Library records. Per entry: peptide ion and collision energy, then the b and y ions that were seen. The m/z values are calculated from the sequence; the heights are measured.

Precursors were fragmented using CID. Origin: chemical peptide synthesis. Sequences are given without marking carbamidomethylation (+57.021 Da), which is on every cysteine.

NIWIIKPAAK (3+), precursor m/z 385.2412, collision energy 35
(109.579;1) "y2(2+)"
(145.097;1) "y3(2+)"
(147.113;2) "y1"
(193.624;3) "y4(2+)"
(218.150;2) "y2"
(228.134;13) "b2"
(257.671;5) "y5(2+)"
(289.187;2) "y3"
(314.213;5) "y6(2+)"
(370.755;29) "y7(2+)"
(384.742;1) "b6(2+)"
(386.240;1) "y4"
(414.214;2) "b3"
(433.268;1) "b7(2+)"
(463.795;100) "y8(2+)"
(468.787;2) "b8(2+)"
(504.305;3) "b9(2+)"
(514.335;1) "y5"
(520.337;24) "y9(2+)"
(527.298;5) "b4"
(627.419;2) "y6"
(640.382;3) "b5"
(740.503;1) "y7"
(768.477;1) "b6"
(1007.604;1) "b9"

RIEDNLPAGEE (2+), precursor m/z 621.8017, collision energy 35
(270.192;1) "b2"
(277.103;1) "y2"
(334.124;5) "y3"
(371.198;1) "b6(2+)"
(399.235;3) "b3"
(405.162;1) "y4"
(419.725;1) "b7(2+)"
(455.243;1) "b8(2+)"
(502.214;89) "y5"
(514.262;2) "b4"
(548.275;39) "b10(2+)"
(615.298;2) "y6"
(628.305;3) "b5"
(729.341;1) "y7"
(741.389;100) "b6"
(838.442;2) "b7"
(844.368;2) "y8"
(909.479;17) "b8"
(966.500;6) "b9"
(973.411;1) "y9"
(1095.543;12) "b10"

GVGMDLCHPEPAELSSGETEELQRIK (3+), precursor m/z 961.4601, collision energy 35
(329.224;1) "y5(2+)"
(345.159;1) "b4"
(393.745;1) "y6(2+)"
(416.298;4) "y3"
(458.267;1) "y7(2+)"
(460.186;1) "b5"
(484.210;1) "b9(2+)"
(508.790;3) "y8(2+)"
(544.357;4) "y4"
(573.270;2) "b6"
(573.312;2) "y9(2+)"
(597.258;1) "b11(2+)"
(601.822;2) "y10(2+)"
(645.338;3) "y11(2+)"
(657.441;7) "y5"
(688.854;5) "y12(2+)"
(697.297;3) "b13(2+)"
(733.301;3) "b7"
(745.396;10) "y13(2+)"
(753.839;2) "b14(2+)"
(786.483;8) "y6"
(797.355;3) "b15(2+)"
(840.871;1) "b16(2+)"
(845.436;2) "y15(2+)"
(869.382;4) "b17(2+)"
(870.360;32) "b8"
(893.963;31) "y16(2+)"
(915.526;8) "y7"
(933.904;11) "b18(2+)"
(967.412;1) "b9"
(984.427;2) "b19(2+)"
(1007.010;100) "y18(2+)"
(1016.573;7) "y8"
(1048.949;3) "b20(2+)"
(1075.540;34) "y19(2+)"
(1096.455;7) "b10"
(1113.470;2) "b21(2+)"
(1145.616;2) "y9"
(1155.555;19) "y20(2+)"
(1170.012;2) "b22(2+)"
(1193.508;1) "b11"
(1202.638;8) "y10"
(1212.097;3) "y21(2+)"
(1234.041;1) "b23(2+)"
(1264.545;2) "b12"
(1269.611;11) "y22(2+)"
(1289.670;6) "y11"
(1312.092;2) "b24(2+)"
(1335.131;1) "y23(2+)"
(1368.634;8) "b25(2+)"
(1376.702;7) "y12"
(1393.588;4) "b13"
(1413.176;1) "y25(2+)"
(1489.786;2) "y13"
(1506.672;2) "b14"
(1593.704;1) "b15"
(1618.828;1) "y14"
(1680.736;1) "b16"
(1689.865;1) "y15"
(1737.757;1) "b17"
(1786.918;2) "y16"
(1866.800;1) "b18"
(1915.961;1) "y17"
(1967.847;1) "b19"

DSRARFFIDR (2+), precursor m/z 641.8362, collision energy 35
(203.066;1) "b2"
(290.146;1) "y2"
(349.187;1) "y5(2+)"
(359.167;2) "b3"
(367.191;1) "b6(2+)"
(403.230;2) "y3"
(427.238;1) "y6(2+)"
(430.204;1) "b4"
(440.725;1) "b7(2+)"
(462.756;1) "y7(2+)"
(497.267;3) "b8(2+)"
(540.807;2) "y8(2+)"
(550.298;4) "y4"
(554.780;12) "b9(2+)"
(584.323;45) "y9(2+)"
(586.306;6) "b5"
(697.367;3) "y5"
(733.374;1) "b6"
(853.468;1) "y6"
(880.442;1) "b7"
(924.505;3) "y7"
(993.526;10) "b8"
(1080.606;1) "y8"
(1108.553;100) "b9"
(1167.638;1) "y9"

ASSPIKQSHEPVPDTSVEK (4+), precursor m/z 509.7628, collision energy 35
(147.113;1) "y1"
(159.076;1) "b2"
(188.116;1) "y3(2+)"
(231.632;1) "y4(2+)"
(246.108;1) "b3"
(276.155;1) "y2"
(282.155;1) "y5(2+)"
(343.161;1) "b4"
(355.849;1) "b10(3+)"
(375.224;2) "y3"
(388.195;41) "y7(2+)"
(388.200;41) "b11(3+)"
(400.219;7) "b8(2+)"
(421.223;19) "b12(3+)"
(437.729;1) "y8(2+)"
(442.217;1) "y12(3+)"
(453.574;2) "b13(3+)"
(456.245;1) "b5"
(462.256;3) "y4"
(468.749;1) "b9(2+)"
(486.256;1) "y9(2+)"
(491.916;1) "b14(3+)"
(525.599;3) "b15(3+)"
(533.270;1) "b10(2+)"
(554.609;1) "b16(3+)"
(563.304;3) "y5"
(565.297;1) "y15(3+)"
(581.796;16) "b11(2+)"
(584.340;1) "b6"
(587.632;1) "b17(3+)"
(597.648;1) "y16(3+)"
(619.307;1) "y11(2+)"
(626.658;2) "y17(3+)"
(630.646;1) "b18(3+)"
(631.330;100) "b12(2+)"
(655.669;1) "y18(3+)"
(678.330;4) "y6"
(712.399;1) "b7"
(737.370;5) "b14(2+)"
(775.383;12) "y7"
(787.894;1) "b15(2+)"
(831.410;1) "b16(2+)"
(847.441;1) "y15(2+)"
(874.452;1) "y8"
(880.944;1) "b17(2+)"
(936.490;1) "b9"
(971.504;1) "y9"
(1065.532;1) "b10"

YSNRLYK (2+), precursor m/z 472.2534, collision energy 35
(147.113;10) "y1"
(251.103;16) "b2"
(261.127;1) "b4(2+)"
(290.184;1) "y4(2+)"
(310.176;16) "y2"
(347.206;6) "y5(2+)"
(365.146;1) "b3"
(390.722;22) "y6(2+)"
(399.201;7) "b6(2+)"
(423.260;6) "y3"
(521.247;11) "b4"
(579.361;4) "y4"
(634.331;38) "b5"
(693.404;22) "y5"
(780.436;21) "y6"
(797.394;100) "b6"

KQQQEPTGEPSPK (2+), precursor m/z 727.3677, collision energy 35
(244.166;13) "y2"
(257.161;5) "b2"
(331.198;3) "y3"
(358.185;1) "y7(2+)"
(370.190;1) "b6(2+)"
(385.219;7) "b3"
(406.711;1) "y8(2+)"
(428.250;45) "y4"
(471.232;1) "y9(2+)"
(513.278;3) "b4"
(535.262;1) "y10(2+)"
(557.293;3) "y5"
(562.273;1) "b10(2+)"
(599.291;1) "y11(2+)"
(605.789;1) "b11(2+)"
(614.314;11) "y6"
(642.321;19) "b5"
(654.315;28) "b12(2+)"
(663.320;13) "y12(2+)"
(715.362;4) "y7"
(739.373;1) "b6"
(812.415;100) "y8"
(840.421;4) "b7"
(897.442;3) "b8"
(941.457;22) "y9"
(1026.485;71) "b9"
(1069.516;15) "y10"
(1123.538;1) "b10"
(1197.575;20) "y11"
(1210.570;18) "b11"
(1307.623;2) "b12"
(1325.633;7) "y12"

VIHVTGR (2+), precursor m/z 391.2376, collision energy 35
(175.119;1) "y1"
(213.160;3) "b2"
(225.147;1) "b4(2+)"
(232.140;1) "y2"
(285.161;100) "y5(2+)"
(304.182;1) "b6(2+)"
(333.188;10) "y3"
(341.703;8) "y6(2+)"
(350.219;14) "b3"
(432.257;17) "y4"
(449.287;4) "b4"
(550.335;1) "b5"
(569.315;20) "y5"
(607.356;1) "b6"
(682.399;1) "y6"

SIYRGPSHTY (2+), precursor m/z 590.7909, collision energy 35
(182.081;2) "y1"
(201.123;2) "b2"
(283.129;11) "y2"
(289.158;1) "b5(2+)"
(302.640;1) "y5(2+)"
(331.151;1) "y6(2+)"
(337.685;1) "b6(2+)"
(364.187;1) "b3"
(381.201;1) "b7(2+)"
(409.201;1) "y7(2+)"
(420.188;4) "y3"
(449.730;30) "b8(2+)"
(490.733;8) "y8(2+)"
(500.254;100) "b9(2+)"
(507.220;1) "y4"
(520.288;8) "b4"
(547.275;1) "y9(2+)"
(577.309;2) "b5"
(604.273;1) "y5"
(661.294;5) "y6"
(674.362;2) "b6"
(761.394;14) "b7"
(817.395;3) "y7"
(898.453;26) "b8"
(980.458;9) "y8"
(999.501;1) "b9"
(1093.542;1) "y9"

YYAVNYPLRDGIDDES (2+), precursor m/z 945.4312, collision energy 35
(327.134;9) "b2"
(350.119;1) "y3"
(398.171;14) "b3"
(465.146;4) "y4"
(497.239;7) "b4"
(510.236;1) "y9(2+)"
(558.762;1) "y10(2+)"
(578.230;1) "y5"
(611.282;9) "b5"
(628.309;1) "b10(2+)"
(635.252;2) "y6"
(640.294;1) "y11(2+)"
(656.820;2) "b11(2+)"
(697.315;2) "y12(2+)"
(713.362;4) "b12(2+)"
(750.279;5) "y7"
(770.875;8) "b13(2+)"
(774.346;22) "b6"
(782.368;12) "y14(2+)"
(828.389;19) "b14(2+)"
(863.900;1) "y15(2+)"
(871.398;2) "b7"
(892.910;54) "b15(2+)"
(906.380;19) "y8"
(984.483;6) "b8"
(1019.464;3) "y9"
(1116.517;100) "y10"
(1140.584;13) "b9"
(1255.611;10) "b10"
(1279.580;29) "y11"
(1312.632;4) "b11"
(1393.623;36) "y12"
(1425.716;20) "b12"
(1492.691;10) "y13"
(1540.743;5) "b13"
(1563.729;9) "y14"
(1655.770;3) "b14"

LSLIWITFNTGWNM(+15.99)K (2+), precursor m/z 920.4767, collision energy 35
(294.148;4) "y2"
(314.207;7) "b3"
(408.191;46) "y3"
(427.292;11) "b4"
(433.695;1) "y7(2+)"
(507.229;1) "y8(2+)"
(594.270;22) "y4"
(613.371;27) "b5"
(614.295;6) "y10(2+)"
(651.292;51) "y5"
(707.335;18) "y11(2+)"
(726.455;32) "b6"
(752.340;40) "y6"
(820.419;12) "y13(2+)"
(827.503;19) "b7"
(866.383;87) "y7"
(974.571;17) "b8"
(1013.451;51) "y8"
(1088.614;11) "b9"
(1114.499;100) "y9"
(1189.662;20) "b10"
(1227.583;42) "y10"
(1246.683;11) "b11"
(1413.662;39) "y11"
(1432.762;38) "b12"
(1526.746;4) "y12"
(1546.805;8) "b13"
(1639.830;1) "y13"
(1693.841;10) "b14"